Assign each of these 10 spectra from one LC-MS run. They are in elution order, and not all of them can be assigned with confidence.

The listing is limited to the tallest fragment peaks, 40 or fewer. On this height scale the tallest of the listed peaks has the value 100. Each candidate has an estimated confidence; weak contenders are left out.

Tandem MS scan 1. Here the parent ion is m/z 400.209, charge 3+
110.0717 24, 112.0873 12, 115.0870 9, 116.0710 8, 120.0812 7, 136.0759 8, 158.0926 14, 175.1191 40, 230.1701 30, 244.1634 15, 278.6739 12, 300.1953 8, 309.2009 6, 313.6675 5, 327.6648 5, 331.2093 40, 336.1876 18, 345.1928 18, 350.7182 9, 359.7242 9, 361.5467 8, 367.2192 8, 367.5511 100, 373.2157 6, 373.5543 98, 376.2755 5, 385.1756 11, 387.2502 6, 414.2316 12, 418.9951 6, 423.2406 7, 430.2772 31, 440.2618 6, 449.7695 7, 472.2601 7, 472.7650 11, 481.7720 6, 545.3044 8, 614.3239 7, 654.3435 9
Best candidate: [+229.1629]-TRS[+79.9663]DVGVR - almost certain
Calculated mass: 1197.6070 Da | Share of listed intensity explained: 54%
Interpreted peaks: immonium R-NH3 112.0873, y1-NH3 158.0926, y1 175.1191, intact tag 230.1701, b2++ 244.1634, b3-H3PO4++ 278.6739, b3++ 327.6648, y3 331.2093, b4-H3PO4++ 336.1876, p-H3PO4+++ 367.5511, b4++ 385.1756, b6-H3PO4++ 414.2316, y4 430.2772, y5 545.3044, y6-H3PO4 614.3239

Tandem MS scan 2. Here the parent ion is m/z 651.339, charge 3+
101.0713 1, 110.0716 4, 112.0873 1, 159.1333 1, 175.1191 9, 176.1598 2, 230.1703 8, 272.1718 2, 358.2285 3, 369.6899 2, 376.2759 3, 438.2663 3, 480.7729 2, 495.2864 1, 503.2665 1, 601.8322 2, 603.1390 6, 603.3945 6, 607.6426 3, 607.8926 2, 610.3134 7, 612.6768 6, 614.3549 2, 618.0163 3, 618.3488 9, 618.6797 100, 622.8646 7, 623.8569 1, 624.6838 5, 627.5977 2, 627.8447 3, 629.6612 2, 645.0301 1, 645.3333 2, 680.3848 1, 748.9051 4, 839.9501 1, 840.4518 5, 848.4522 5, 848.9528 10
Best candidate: [+229.1629]-QHDQVSK[+229.1629]IS[+79.9663]SER - less likely; or [+229.1629]-QHDQVS[+79.9663]K[+229.1629]ISSER - less likely; or [+229.1629]-QHDQVSK[+229.1629]ISS[+79.9663]ER - less likely
Localization is not certain.
Interpreted peaks (first sequence): immonium Q 101.0713, immonium H 110.0716, immonium R-NH3 112.0873, y1 175.1191, intact tag 230.1703, b1 358.2285, b4++ 369.6899, b2 495.2864, b3 610.3134, p-H3PO4+++ 618.6797, y9-H3PO4++ 622.8646, p-H2O+++ 645.3333, y11-H3PO4++ 748.9051, b11-H3PO4++ 840.4518

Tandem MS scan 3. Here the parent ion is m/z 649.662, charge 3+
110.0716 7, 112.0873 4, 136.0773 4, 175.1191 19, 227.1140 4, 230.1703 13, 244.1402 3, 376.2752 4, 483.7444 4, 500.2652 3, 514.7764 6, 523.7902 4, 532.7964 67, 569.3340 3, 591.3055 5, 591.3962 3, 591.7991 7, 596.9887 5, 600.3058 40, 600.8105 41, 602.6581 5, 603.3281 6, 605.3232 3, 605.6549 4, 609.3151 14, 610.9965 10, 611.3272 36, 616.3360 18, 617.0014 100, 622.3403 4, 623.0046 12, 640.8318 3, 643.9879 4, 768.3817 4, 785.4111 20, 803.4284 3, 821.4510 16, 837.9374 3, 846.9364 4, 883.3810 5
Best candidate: [+229.1629]-RNS[+79.9663]TDSRPVSVTYR - highly likely
Calculated mass: 1945.9574 Da | Share of listed intensity explained: 53%
Interpreted peaks: immonium R-NH3 112.0873, immonium Y 136.0773, y1 175.1191, intact tag 230.1703, int. SR 244.1402, b7-H3PO4++ 514.7764, y9-H2O++ 523.7902, y9++ 532.7964, b3-H3PO4 569.3340, p-H3PO4+++ 617.0014, y11++ 640.8318, p-NH3+++ 643.9879, b5-H3PO4 785.4111, y7 821.4510, b13-H3PO4++ 837.9374, b5 883.3810

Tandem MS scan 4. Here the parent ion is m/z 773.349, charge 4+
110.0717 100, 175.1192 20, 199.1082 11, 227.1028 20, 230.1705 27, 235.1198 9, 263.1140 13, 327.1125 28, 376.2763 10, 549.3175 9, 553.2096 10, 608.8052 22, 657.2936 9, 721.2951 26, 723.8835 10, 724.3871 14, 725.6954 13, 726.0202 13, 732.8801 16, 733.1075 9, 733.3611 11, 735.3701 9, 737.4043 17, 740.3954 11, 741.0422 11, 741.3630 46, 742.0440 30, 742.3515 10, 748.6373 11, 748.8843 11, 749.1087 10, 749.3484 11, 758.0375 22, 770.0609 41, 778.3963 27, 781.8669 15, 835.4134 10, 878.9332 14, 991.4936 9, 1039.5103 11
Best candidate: [+42.0106]-M[+15.9949]HPEPAPPPSHSNPELPVS[+79.9663]GGSSTSGSRR - less likely; or [+42.0106]-M[+15.9949]HPEPAPPPSHSNPELPVSGGS[+79.9663]STSGSRR - less likely; or [+42.0106]-M[+15.9949]HPEPAPPPSHSNPELPVSGGSSTS[+79.9663]GSRR - less likely; or [+42.0106]-M[+15.9949]HPEPAPPPSHSNPELPVSGGSS[+79.9663]TSGSRR - less likely
Localization is not certain.
Interpreted peaks (first sequence): immonium H 110.0717, y1 175.1192, b2-CH4SO 263.1140, b2 327.1125, b4 553.2096, y13-H3PO4++ 608.8052, b6 721.2951, y7-NH3 733.3611, y16-H3PO4++ 778.3963, y17-H3PO4++ 835.4134, y18-H3PO4++ 878.9332, y21-H3PO4++ 1039.5103

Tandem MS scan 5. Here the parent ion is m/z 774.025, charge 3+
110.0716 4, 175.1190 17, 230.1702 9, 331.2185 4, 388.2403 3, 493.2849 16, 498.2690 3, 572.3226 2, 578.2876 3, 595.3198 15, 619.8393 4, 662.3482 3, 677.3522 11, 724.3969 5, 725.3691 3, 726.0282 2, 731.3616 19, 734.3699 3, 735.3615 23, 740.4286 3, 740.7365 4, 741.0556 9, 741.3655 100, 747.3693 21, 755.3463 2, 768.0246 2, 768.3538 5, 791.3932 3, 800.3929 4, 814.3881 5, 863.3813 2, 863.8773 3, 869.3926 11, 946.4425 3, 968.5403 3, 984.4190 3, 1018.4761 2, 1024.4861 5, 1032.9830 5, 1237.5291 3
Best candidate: [+229.1629]-TGPSLSGRPSS[+79.9663]DNC[+57.0215]PPPER - more likely than not; or [+229.1629]-TGPSLSGRPS[+79.9663]SDNC[+57.0215]PPPER - less likely
Localization is not certain.
Interpreted peaks (first sequence): y1 175.1190, intact tag 230.1702, b1 331.2185, b2 388.2403, b8++ 493.2849, y4 498.2690, b4 572.3226, y5-NH3 578.2876, y5 595.3198, b11-H3PO4++ 619.8393, b12-H3PO4++ 677.3522, b13-H3PO4++ 734.3699, p-H3PO4+++ 741.3655, y6 755.3463, p-H2O+++ 768.0246, p-NH3+++ 768.3538, b14-H3PO4++ 814.3881, b14++ 863.3813, b14++ isotope 863.8773, y7 869.3926, y18-H3PO4++ 946.4425, b8-NH3 968.5403, y8 984.4190, b18-H3PO4++ 1024.4861, y11-H3PO4 1237.5291

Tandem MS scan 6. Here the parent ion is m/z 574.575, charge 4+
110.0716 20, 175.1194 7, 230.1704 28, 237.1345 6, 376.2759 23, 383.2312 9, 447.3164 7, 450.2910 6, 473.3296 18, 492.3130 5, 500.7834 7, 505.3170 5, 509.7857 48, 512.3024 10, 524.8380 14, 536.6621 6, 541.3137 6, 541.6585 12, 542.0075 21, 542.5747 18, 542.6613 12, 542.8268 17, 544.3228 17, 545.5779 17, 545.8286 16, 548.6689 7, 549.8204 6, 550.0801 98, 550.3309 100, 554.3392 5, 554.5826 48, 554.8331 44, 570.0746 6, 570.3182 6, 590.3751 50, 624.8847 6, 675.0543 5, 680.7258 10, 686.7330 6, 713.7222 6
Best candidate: [+229.1629]-GPQPRPSS[+79.9663]PVSAPVRPK[+229.1629] - highly likely
Calculated mass: 2294.2666 Da | Share of listed intensity explained: 54%
Interpreted peaks: intact tag 230.1704, y1 376.2759, b5++ 383.2312, y2 473.3296, y7++ 492.3130, b8-H3PO4++ 509.7857, b3 512.3024, p-H3PO4++++ 550.0801, p-H3PO4++++ isotope 550.3309, p-H2O++++ 570.0746, p-NH3++++ 570.3182, y9++ 590.3751, y10-H3PO4++ 624.8847

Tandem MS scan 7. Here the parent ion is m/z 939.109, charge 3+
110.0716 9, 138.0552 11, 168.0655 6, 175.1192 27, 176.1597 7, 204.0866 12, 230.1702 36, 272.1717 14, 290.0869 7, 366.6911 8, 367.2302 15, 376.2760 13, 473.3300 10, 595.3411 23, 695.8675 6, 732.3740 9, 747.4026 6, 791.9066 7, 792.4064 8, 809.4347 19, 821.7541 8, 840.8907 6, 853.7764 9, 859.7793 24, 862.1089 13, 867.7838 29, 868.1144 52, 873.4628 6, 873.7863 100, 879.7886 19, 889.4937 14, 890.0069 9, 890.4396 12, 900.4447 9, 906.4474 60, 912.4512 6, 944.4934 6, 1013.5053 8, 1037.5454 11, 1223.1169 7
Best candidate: [+229.1629]-HLDVDLDRQS[+79.9663]LSS[+79.9663]IDRNASER - about even; or [+229.1629]-HLDVDLDRQS[+79.9663]LS[+79.9663]SIDRNASER - less likely; or [+229.1629]-HLDVDLDRQSLS[+79.9663]S[+79.9663]IDRNASER - less likely
Localization is not certain.
Interpreted peaks (first sequence): immonium H 110.0716, y1 175.1192, intact tag 230.1702, y6++ 366.6911, b1 367.2302, b3 595.3411, b10-H3PO4++ 695.8675, y6 732.3740, b5 809.4347, y14-H3PO4++ 840.8907, p-H3PO4+++ 906.4474, b7 1037.5454

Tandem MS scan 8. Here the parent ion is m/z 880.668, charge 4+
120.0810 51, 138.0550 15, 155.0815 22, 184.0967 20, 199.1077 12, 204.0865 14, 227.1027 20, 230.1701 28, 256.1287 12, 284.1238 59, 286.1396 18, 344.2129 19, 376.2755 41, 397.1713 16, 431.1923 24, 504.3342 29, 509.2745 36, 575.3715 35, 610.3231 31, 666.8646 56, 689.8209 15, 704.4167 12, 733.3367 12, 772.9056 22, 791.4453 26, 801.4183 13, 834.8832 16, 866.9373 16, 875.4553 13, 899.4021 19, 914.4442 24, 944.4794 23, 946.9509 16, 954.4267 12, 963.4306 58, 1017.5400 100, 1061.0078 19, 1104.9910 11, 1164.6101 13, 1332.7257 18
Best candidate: [+229.1629]-NPYRDS[+79.9663]PASVSGQEQPGEFFPESEAQK[+229.1629] - more likely than not; or [+229.1629]-NPYRDSPASVS[+79.9663]GQEQPGEFFPESEAQK[+229.1629] - less likely; or [+229.1629]-NPYRDSPAS[+79.9663]VSGQEQPGEFFPESEAQK[+229.1629] - less likely
Localization is not certain.
Interpreted peaks (first sequence): immonium F 120.0810, int. PG 155.0815, int. PE-CO 199.1077, int. PE 227.1027, intact tag 230.1701, int. PAS 256.1287, int. PGE 284.1238, b1 344.2129, y1 376.2755, int. PGEF 431.1923, y2 504.3342, y7++ 509.2745, y3 575.3715, b10-H2O++ 689.8209, y4 704.4167, b11-H2O++ 733.3367, y5 791.4453, b13++ 834.8832, b5 875.4553, b14++ 899.4021, b15-H3PO4++ 914.4442, b6-H3PO4 944.4794, b15-H2O++ 954.4267, b15++ 963.4306, y7 1017.5400, b18++ 1104.9910, y8 1164.6101

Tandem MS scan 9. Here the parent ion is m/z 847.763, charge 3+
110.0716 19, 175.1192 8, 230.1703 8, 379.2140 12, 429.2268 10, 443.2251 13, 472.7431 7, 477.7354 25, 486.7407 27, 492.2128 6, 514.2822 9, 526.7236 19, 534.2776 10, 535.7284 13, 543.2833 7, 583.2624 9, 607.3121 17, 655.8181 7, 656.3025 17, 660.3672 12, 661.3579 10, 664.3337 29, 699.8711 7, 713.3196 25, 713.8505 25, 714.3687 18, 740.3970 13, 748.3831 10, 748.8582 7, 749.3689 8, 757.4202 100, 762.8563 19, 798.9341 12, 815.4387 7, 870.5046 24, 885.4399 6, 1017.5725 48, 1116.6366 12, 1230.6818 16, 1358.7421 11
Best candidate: [+229.1629]-S[+79.9663]QSFSHSIQNVFLPPSSITR - highly likely; or [+229.1629]-SQS[+79.9663]FSHSIQNVFLPPSSITR - less likely
Localization is not certain.
Calculated mass: 2540.2627 Da | Share of listed intensity explained: 77%
Interpreted peaks (first sequence): immonium H 110.0716, y1 175.1192, intact tag 230.1703, y7++ 379.2140, b6-H3PO4++ 443.2251, b7-H3PO4++ 486.7407, b6++ 492.2128, b3-H3PO4 514.2822, b7-H2O++ 526.7236, b7++ 535.7284, b8-H3PO4++ 543.2833, b8-H2O++ 583.2624, b9-H3PO4++ 607.3121, b9++ 656.3025, y6 660.3672, b10-H3PO4++ 664.3337, b10++ 713.3196, y7-NH3 740.3970, b5-H3PO4 748.3831, y7 757.4202, b11++ 762.8563, y8 870.5046, b6-H3PO4 885.4399, y9 1017.5725, y10 1116.6366, y11 1230.6818, y12 1358.7421

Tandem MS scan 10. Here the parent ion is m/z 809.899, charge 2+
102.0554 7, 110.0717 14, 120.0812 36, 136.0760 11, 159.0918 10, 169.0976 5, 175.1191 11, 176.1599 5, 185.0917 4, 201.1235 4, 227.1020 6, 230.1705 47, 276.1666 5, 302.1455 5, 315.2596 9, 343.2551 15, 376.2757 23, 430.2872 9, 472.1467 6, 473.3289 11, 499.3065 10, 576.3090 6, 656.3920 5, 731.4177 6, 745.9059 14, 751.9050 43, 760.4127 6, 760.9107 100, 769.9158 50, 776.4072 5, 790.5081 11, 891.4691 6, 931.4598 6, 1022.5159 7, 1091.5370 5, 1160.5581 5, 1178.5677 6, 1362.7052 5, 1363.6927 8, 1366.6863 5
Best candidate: [+229.1629]-LSS[+79.9663]MAMISGLSGR - almost certain
Calculated mass: 1617.7823 Da | Share of listed intensity explained: 43%
Interpreted peaks: y1 175.1191, intact tag 230.1705, y3-NH3 302.1455, a1 315.2596, b1 343.2551, b2 430.2872, b3-H3PO4 499.3065, y6 576.3090, p-H3PO4++ 760.9107, y9 891.4691, y10 1022.5159, y11-H3PO4 1091.5370, y12-H3PO4 1178.5677

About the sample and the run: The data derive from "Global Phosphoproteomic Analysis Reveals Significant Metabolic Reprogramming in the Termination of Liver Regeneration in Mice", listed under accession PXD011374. The sample is from Mus musculus. The study maps protein phosphorylation in mouse liver at day 5 after partial hepatectomy, the termination phase of liver regeneration. It compares this with control liver. Samples were TMT-labelled and pooled, fractionated by high-pH reverse-phase chromatography, and phosphopeptides were enriched before LC-MS/MS. Sample conditions: material: liver; extract: phosphopeptides (IMAC enrichment). Enzyme used for proteolysis: trypsin. Acquisition: HCD on Q Exactive Plus.